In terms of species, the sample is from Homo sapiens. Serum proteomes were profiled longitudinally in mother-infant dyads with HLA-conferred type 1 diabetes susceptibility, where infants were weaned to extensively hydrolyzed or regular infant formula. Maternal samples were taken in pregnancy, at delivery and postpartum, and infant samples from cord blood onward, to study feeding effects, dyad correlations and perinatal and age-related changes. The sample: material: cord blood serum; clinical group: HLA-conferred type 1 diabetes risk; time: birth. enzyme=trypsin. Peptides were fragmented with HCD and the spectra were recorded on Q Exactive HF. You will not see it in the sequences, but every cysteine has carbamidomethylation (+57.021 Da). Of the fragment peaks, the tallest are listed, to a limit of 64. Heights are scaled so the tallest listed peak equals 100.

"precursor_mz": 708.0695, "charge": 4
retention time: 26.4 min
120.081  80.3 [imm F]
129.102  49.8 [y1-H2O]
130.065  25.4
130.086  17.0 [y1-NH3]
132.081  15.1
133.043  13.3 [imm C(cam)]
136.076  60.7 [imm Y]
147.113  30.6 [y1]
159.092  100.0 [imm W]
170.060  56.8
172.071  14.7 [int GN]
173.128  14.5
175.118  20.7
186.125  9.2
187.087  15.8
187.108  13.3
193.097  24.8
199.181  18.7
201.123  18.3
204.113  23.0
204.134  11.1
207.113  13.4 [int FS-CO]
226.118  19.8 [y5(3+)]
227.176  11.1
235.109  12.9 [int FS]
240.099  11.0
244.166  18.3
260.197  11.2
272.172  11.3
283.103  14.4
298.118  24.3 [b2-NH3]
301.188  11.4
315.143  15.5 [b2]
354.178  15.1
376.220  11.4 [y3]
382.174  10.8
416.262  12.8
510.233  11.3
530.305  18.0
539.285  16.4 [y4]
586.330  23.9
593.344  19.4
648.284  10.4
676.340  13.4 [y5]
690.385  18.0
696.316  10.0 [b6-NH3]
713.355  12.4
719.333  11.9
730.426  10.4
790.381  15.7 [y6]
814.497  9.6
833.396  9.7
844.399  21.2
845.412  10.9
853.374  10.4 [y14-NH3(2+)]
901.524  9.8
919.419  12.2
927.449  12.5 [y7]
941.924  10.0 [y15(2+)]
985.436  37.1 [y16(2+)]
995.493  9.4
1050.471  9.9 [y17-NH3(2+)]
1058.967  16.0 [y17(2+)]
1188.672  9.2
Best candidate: WQQGNVFSCS(+27.99)VMHEALHNHYTQK
Confidence: less likely, 30%